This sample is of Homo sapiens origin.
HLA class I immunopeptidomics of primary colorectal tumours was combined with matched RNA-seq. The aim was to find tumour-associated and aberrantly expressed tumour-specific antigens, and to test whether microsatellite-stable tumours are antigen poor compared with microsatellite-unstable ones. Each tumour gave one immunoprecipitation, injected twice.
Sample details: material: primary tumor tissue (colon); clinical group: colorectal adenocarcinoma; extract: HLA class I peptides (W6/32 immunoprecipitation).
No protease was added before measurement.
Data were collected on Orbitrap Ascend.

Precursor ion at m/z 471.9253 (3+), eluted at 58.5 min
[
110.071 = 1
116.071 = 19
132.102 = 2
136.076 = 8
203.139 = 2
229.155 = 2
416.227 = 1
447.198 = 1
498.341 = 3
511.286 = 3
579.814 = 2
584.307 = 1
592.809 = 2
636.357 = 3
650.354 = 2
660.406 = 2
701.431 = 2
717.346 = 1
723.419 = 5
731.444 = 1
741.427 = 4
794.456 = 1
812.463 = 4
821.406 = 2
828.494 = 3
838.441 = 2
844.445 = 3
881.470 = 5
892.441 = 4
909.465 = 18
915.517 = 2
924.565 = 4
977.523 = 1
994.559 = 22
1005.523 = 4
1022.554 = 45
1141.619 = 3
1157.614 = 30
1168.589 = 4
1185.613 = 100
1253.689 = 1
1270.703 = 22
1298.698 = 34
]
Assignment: RPREQNGAIYLP (90%)
PTMs: none
Molecular formula: C62H100N20O18
Monoisotopic mass: 1412.7524 Da
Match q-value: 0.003
Taxon: Homo sapiens
Peak annotations: y1 116.071; Y immonium 136.076; y2 229.155; b10-H2O(2+) 584.307; b7-NH3 821.406; a8 881.470; b8-NH3 892.441; b8 909.465; a9 994.559; b9-NH3 1005.523; b9 1022.554; a10 1157.614; b10-NH3 1168.589; b10 1185.613; a11 1270.703; b11 1298.698